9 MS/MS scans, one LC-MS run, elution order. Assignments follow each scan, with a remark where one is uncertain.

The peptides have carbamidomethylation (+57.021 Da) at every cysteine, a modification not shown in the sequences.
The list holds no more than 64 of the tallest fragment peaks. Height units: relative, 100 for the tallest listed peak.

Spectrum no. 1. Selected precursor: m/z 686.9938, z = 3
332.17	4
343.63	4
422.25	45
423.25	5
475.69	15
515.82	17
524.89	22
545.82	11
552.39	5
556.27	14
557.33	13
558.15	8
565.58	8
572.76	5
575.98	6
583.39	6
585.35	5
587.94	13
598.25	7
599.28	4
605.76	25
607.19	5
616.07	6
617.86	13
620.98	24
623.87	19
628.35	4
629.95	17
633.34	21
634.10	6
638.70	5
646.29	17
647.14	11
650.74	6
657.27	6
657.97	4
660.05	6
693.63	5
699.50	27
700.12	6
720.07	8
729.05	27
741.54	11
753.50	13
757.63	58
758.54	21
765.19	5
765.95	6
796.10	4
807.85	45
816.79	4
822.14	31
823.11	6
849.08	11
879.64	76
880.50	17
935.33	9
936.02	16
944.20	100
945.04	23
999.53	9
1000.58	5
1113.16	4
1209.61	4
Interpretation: ATEDEGSEQK(+27.99)IPEATNRR (toss-up, 50%); ATEDEGS(+27.99)EQKIPEATNRR (long shot, 35%)
Same sequence; the site is what is uncertain.
Identified fragments (top candidate):
| m/z | ion |
|---|---|
| 944.20 | y16^2+ |
| 879.64 | y15^2+ |
| 757.63 | y13^2+ or b14^2+ |
| 807.85 | b15^2+ |
| 422.25 | y7^2+ |
| 822.14 | y14^2+ |
| 729.05 | y12^2+ |
| 620.98 | y10^2+ |
| 629.95 | y16^3+ |
| 657.27 | b12^2+ |
| 552.39 | b10^2+ |

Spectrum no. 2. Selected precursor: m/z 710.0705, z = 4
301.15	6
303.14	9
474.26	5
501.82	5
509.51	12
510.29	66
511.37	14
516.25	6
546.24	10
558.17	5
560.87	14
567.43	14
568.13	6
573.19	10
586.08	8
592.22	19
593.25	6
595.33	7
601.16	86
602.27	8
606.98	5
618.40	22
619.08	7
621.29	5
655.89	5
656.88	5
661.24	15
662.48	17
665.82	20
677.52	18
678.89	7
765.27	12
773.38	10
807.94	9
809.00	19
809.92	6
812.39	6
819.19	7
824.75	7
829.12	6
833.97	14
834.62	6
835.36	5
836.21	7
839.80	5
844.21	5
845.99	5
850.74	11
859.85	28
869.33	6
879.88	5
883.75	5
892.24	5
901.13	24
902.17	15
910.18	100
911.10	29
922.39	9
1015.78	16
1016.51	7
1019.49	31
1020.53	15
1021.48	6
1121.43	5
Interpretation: CTHKGRPGPQ(-17.03)PWCATTPNFDQDQR (long shot, 30%)
Identified fragments:
| m/z | ion |
|---|---|
| 910.18 | b16^2+ |
| 601.16 | b16-H2O^3+ |
| 510.29 | y8^2+ or b4-NH3 |
| 1019.49 | y8 |
| 901.13 | b16-H2O^2+ |
| 809.00 | b14^2+ |
| 677.52 | b18^3+ |
| 1015.78 | b18^2+ |
| 661.24 | y5 |
| 1020.53 | y8 13C |
| 560.87 | y9^2+ |
| 773.38 | b13^2+ |
| 546.24 | y4 |
| 922.39 | y7 |
| 303.14 | y2 |

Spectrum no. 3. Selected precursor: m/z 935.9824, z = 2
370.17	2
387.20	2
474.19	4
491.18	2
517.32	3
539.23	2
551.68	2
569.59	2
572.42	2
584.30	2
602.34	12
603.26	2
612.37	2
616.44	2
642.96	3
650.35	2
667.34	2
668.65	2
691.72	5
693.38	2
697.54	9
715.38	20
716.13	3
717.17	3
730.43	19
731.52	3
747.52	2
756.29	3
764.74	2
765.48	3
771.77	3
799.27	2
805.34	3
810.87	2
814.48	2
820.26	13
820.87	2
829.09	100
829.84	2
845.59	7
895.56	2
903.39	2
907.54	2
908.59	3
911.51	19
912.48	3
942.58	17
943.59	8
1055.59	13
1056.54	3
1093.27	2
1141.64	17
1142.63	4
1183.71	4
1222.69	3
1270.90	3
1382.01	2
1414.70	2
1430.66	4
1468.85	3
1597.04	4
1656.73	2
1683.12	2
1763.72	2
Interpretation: TLPECSKLPN(+0.98)NVLQEK (very likely, 85%); TLPECSKLPNN(+0.98)VLQEK (long shot, 10%)
Same sequence; the site is what is uncertain.
Precursor mass error: -0.2 ppm
Identified fragments (top candidate):
| m/z | ion |
|---|---|
| 829.09 | y14^2+ |
| 730.43 | y6 |
| 911.51 | b8-H2O |
| 1141.64 | b10 |
| 942.58 | y8 |
| 820.26 | y14-H2O^2+ |
| 1055.59 | y9 |
| 943.59 | y8 13C |
| 845.59 | y7 |
| 1142.63 | b10 13C |
| 1183.71 | y10 |
| 1430.66 | y12 |
| 1056.54 | y9 13C |
| 517.32 | y4 |
| 731.52 | y6 13C |
| 387.20 | y3-NH3 |
| 584.30 | b5-NH3 |
| 616.44 | y5 |

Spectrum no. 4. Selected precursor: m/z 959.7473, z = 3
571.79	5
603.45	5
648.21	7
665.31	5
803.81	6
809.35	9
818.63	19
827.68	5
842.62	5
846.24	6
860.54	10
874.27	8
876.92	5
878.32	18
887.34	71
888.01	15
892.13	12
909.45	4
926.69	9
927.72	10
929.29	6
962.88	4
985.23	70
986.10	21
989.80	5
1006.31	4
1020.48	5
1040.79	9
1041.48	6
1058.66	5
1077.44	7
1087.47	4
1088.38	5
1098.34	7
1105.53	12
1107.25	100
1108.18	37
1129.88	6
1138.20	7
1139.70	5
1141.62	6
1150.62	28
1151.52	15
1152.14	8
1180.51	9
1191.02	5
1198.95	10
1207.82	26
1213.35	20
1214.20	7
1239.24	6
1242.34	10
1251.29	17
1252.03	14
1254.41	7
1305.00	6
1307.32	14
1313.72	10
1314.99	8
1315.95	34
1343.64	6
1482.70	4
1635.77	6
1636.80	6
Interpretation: SCESNSPFPVHPGTAECCT(+27.99)KEGLER (likely, 75%); SCESNSPFPVHPGTAECCTK(+27.99)EGLER (long shot, 10%)
Same sequence; the site is what is uncertain.
Identified fragments (top candidate):
| m/z | ion |
|---|---|
| 1107.25 | y19^2+ |
| 887.34 | y15^2+ |
| 985.23 | y17^2+ |
| 1315.95 | y23^2+ |
| 1150.62 | y20^2+ |
| 1207.82 | y21^2+ |
| 818.63 | y14^2+ |
| 1251.29 | y22^2+ |
| 1105.53 | b10 |
| 860.54 | y7 |
| 1242.34 | y22-H2O^2+ or b11 |
| 927.72 | y16-H2O^2+ |
| 809.35 | y14-H2O^2+ |
| 1180.51 | y9 |
| 1138.20 | b20^2+ |
| 648.21 | b6-NH3 |
| 1635.77 | y14 |
| 1636.80 | y14 13C |
| 665.31 | b6 |
| 1020.48 | y8 |
| 842.62 | y7-H2O |
| 603.45 | y5 |
| 1058.66 | y18^2+ |
| 1087.47 | b10-H2O |
| 909.45 | b8 |
| 1006.31 | b9 |

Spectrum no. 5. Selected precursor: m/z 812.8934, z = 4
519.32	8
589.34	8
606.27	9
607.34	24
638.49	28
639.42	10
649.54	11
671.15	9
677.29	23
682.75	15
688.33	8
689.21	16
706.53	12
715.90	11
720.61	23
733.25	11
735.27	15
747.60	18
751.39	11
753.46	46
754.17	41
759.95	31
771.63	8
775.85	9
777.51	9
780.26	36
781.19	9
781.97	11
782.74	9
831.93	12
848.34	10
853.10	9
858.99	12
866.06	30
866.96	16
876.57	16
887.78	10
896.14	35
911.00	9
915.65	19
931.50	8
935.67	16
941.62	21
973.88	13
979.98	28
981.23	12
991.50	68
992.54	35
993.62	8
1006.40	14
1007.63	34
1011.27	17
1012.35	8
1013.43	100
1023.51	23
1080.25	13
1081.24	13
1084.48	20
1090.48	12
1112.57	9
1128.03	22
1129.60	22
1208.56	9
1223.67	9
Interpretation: VLVDHFGYTKDDKHEQDMVN(+0.98)GIMLSVEK (very likely, 90%)
Precursor mass error: -2.6 ppm
Identified fragments:
| m/z | ion |
|---|---|
| 991.50 | y9 |
| 753.46 | b19^3+ |
| 992.54 | y9 13C |
| 896.14 | y23^3+ |
| 759.95 | b13^2+ |
| 866.06 | y15^2+ |
| 638.49 | b11^2+ or b16^3+ |
| 1129.60 | b19^2+ |
| 876.57 | y8 |
| 1080.25 | b18^2+ |
| 706.53 | y6 |
| 1090.48 | y10 |
| 931.50 | b8 |
| 688.33 | y6-H2O |

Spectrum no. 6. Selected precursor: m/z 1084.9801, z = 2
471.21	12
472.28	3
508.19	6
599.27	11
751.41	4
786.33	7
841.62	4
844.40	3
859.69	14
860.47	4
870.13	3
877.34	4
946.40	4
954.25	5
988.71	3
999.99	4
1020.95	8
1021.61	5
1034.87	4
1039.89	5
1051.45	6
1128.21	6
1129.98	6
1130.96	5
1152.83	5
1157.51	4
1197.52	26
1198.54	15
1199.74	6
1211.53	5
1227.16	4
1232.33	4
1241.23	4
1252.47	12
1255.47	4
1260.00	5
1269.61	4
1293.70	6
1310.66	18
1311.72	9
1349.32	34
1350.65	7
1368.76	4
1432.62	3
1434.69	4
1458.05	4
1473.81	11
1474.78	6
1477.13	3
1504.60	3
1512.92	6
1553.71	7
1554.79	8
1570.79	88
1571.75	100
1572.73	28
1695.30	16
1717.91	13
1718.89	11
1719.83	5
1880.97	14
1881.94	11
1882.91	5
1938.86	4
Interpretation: KCYFPYLEN(-17.03)GYNQNYGR (toss-up, 60%)
Identified fragments:
| m/z | ion |
|---|---|
| 1571.75 | y13 13C |
| 1570.79 | y13 |
| 1197.52 | y10 |
| 1310.66 | y11 |
| 859.69 | y14^2+ or b6 |
| 1880.97 | y15 |
| 1717.91 | y14 |
| 1718.89 | y14 13C |
| 599.27 | b4 |
| 1881.94 | y15 13C |
| 1473.81 | y12 |
| 1311.72 | y11 13C |
| 1020.95 | y16^2+ |
| 1553.71 | y13-NH3 |
| 1293.70 | y11-NH3 |
| 1051.45 | y9-NH3 |
| 1474.78 | y12 13C |
| 841.62 | b6-H2O |
| 1255.47 | b10 |
| 751.41 | y6 |

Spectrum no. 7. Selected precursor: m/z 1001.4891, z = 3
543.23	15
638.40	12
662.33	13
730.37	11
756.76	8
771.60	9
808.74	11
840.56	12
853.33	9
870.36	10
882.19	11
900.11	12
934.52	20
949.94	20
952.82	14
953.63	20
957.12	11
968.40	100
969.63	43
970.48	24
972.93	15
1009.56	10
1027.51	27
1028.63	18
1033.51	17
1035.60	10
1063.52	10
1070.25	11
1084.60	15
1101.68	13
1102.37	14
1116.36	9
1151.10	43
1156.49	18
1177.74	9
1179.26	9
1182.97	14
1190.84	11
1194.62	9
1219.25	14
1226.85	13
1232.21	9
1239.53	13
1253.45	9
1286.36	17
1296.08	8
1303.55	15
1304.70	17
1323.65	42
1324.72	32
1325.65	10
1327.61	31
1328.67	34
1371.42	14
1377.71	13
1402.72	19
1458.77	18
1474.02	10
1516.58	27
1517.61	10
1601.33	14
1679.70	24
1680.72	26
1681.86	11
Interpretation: (+27.99)-CPFPSRPDNGFVNYPAKPTLYYKDK (long shot, 30%)
Identified fragments:
| m/z | ion |
|---|---|
| 968.40 | b8-NH3 |
| 1323.65 | y11 |
| 1324.72 | y11 13C |
| 1027.51 | y8 |
| 1516.58 | b13 |
| 1680.72 | b14 13C |
| 1679.70 | b14 |
| 1402.72 | b12 |
| 1028.63 | y8 13C |
| 1156.49 | b10 |
| 1303.55 | b11 |
| 952.82 | y16^2+ or b24^3+ |
| 1371.42 | b23^2+ |
| 662.33 | y11^2+ |
| 840.56 | b14^2+ |
| 870.36 | b7 |
| 1517.61 | b13 13C |
| 1009.56 | y17^2+ or y8-H2O |
| 853.33 | b7-NH3 |

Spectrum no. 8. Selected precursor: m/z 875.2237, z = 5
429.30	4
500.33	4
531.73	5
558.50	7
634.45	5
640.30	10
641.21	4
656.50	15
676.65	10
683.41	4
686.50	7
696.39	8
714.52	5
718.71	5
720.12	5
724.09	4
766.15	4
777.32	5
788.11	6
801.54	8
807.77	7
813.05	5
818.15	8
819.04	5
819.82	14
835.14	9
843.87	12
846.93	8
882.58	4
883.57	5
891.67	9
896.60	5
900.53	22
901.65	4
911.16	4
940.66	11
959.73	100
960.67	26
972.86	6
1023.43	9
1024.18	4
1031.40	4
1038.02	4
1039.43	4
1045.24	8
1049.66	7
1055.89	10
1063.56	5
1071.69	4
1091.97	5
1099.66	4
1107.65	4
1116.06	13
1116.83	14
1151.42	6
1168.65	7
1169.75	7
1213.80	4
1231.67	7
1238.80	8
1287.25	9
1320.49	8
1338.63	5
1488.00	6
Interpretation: TPFVTHPGYDTGN(+0.98)GIQLPGTSGQQPSVGQQMIFEEHGFRR (very likely, 85%)
Precursor mass error: +1.2 ppm
Identified fragments:
| m/z | ion |
|---|---|
| 959.73 | y16^2+ |
| 900.53 | b17^2+ |
| 1116.06 | y19^2+ |
| 843.87 | b16^2+ |
| 891.67 | b17-H2O^2+ |
| 1287.25 | y23^2+ |
| 1023.43 | y17^2+ |
| 1238.80 | y22^2+ |
| 801.54 | y6 |
| 1320.49 | b26^2+ |
| 683.41 | b6 |
| 1071.69 | b21^2+ |

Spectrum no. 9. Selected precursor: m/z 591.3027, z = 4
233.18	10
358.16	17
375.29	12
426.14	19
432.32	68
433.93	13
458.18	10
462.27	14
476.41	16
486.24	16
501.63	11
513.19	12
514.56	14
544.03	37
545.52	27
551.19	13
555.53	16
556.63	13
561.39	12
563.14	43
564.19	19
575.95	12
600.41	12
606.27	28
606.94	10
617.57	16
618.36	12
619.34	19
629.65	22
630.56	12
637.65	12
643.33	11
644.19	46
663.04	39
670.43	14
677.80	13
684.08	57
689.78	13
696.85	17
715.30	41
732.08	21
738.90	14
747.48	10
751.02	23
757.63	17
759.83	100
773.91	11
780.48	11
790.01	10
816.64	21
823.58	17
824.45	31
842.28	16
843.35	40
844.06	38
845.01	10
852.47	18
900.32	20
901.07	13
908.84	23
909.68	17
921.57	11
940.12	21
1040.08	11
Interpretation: MYYSAVEPTKDIFTGLIGPMK at M+1 (near certain, 99%)
Identified fragments:
| m/z | ion |
|---|---|
| 759.83 | y14^2+ |
| 432.32 | y4 |
| 715.30 | b6 or y7 |
| 545.52 | y5 |
| 816.64 | y8 |
| 852.47 | b15^2+ |
| 375.29 | y3 |
| 643.33 | b11^2+ |
| 458.18 | b3 |

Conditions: Species of origin: Homo sapiens. Proteins were cut into peptides with trypsin. The fragmentation method was CID, and the measurements were made on LTQ Orbitrap Elite. Fragments were measured at unit resolution, so match them within 0.5 m/z.